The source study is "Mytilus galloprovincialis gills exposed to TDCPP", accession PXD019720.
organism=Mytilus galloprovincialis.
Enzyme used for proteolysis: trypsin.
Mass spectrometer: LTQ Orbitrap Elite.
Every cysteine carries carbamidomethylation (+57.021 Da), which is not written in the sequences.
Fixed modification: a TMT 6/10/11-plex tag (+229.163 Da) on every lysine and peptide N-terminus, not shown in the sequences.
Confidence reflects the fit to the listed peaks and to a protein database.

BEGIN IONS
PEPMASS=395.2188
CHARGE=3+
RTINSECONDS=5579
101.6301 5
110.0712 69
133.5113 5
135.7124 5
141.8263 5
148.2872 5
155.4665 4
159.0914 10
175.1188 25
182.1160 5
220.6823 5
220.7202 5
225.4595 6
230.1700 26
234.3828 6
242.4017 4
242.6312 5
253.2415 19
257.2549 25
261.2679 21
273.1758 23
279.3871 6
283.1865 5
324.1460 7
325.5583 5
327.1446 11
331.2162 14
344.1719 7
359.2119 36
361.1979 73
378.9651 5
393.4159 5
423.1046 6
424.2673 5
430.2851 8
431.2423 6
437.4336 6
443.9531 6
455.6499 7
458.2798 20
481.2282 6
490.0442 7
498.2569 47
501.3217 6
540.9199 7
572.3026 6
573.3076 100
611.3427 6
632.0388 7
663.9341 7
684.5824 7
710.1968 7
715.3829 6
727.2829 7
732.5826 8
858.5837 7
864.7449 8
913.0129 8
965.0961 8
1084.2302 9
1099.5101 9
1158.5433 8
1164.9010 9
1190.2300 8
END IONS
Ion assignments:
573.3076 b3
361.1979 y2
110.0712 imm H
498.2569 y3
359.2119 b1
230.1700 cleaved tag
175.1188 y1
458.2798 b2
331.2162 a1
159.0914 imm W
430.2851 a2
344.1719 y2-17
324.1460 HW internal
611.3427 y4
481.2282 y3-17
Sequence: EVDLHWR (99%)
Formula: C51[13C]4H83N14[15N]O14
Calculated monoisotopic mass: 1182.6348 Da
Explained intensity: 55%
Bonds covered: 6 of 6
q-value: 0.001
Protein: non-specific serine/threonine protein kinase (MGAL_10B001081, A0A8B6HD03)
Species: Mytilus galloprovincialis